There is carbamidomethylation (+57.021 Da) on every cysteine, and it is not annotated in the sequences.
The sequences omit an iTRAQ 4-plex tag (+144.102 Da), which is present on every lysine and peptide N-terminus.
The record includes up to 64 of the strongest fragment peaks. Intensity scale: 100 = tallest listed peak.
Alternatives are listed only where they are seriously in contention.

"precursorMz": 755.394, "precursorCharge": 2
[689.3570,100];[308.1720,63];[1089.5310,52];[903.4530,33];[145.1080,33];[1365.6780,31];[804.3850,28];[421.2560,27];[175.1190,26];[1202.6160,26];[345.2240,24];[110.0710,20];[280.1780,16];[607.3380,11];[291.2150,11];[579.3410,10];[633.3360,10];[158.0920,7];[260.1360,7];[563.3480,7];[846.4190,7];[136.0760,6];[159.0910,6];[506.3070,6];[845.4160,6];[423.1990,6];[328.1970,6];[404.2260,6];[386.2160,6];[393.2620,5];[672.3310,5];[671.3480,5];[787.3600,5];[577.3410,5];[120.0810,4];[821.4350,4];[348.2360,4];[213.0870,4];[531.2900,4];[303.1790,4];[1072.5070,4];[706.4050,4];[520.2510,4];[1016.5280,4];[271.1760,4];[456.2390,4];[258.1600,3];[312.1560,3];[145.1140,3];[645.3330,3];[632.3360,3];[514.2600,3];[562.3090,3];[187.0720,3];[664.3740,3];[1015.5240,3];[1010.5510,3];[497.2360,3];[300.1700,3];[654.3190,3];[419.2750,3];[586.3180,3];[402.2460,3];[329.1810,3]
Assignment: YIWVDGTGEGLR
Probability correct: 99%
Chemical formula: C66[13C]3H104N17[15N]O20
Theoretical neutral mass: 1508.7745 Da
Matched intensity: 73%
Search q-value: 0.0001
Source protein: Glutamine synthetase (Glul, P15105)
Location: 30-41
Species: Mus musculus
Observed mass: 1508.773 Da
Peak annotations: 689.3570: y7, 308.1720: b1, 1089.5310: y10, 903.4530: y9, 145.1080: whole tag, 804.3850: y8, 421.2560: b2, 175.1190: y1, 1202.6160: y11, 345.2240: y3, 280.1780: a1, 607.3380: b3, 579.3410: a3, 158.0920: y1-NH3, 136.0760: immonium Y, 159.0910: immonium W, 328.1970: y3-NH3, 393.2620: a2, 672.3310: y7-NH3, 671.3480: y7-H2O, 787.3600: y8-NH3, 821.4350: b5, 531.2900: y5, 1072.5070: y10-NH3, 706.4050: b4, 271.1760: y2-NH3, 632.3360: y6, 514.2600: y5-NH3, 187.0720: int GE, 300.1700: int IW

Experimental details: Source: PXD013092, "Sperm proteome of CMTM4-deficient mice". Material from Mus musculus was analysed. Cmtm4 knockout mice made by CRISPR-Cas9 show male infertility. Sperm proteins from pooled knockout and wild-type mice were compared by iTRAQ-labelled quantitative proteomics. Proteolysis was carried out with trypsin. The peptides were measured on Q Exactive.